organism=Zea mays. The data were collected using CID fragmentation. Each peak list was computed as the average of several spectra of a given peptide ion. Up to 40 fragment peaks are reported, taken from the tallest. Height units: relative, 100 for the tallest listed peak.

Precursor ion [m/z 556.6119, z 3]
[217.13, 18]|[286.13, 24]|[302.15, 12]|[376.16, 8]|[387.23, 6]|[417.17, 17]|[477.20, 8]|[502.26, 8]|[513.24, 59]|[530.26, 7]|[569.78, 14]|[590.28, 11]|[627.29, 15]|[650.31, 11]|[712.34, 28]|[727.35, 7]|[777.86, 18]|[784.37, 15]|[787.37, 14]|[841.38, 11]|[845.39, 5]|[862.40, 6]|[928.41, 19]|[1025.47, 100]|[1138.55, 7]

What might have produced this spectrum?
IMGLDLPSGGHLTHGY [0.99]

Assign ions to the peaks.
y3+ = 376.16; y4+ = 477.20; y5+ = 590.28; y6+ = 727.35; y7+ = 784.37; y8+ = 841.38; y9+ = 928.41; y10+ = 1025.47; y10++ = 513.24; y11+ = 1138.55; y11++ = 569.78; y12++ = 627.29; y14++ = 712.34; y15++ = 777.86; b3+ = 302.15; b5+ = 530.26; a2+ = 217.13; a5+ = 502.26; internal GLD = 286.13; internal MGLD = 417.17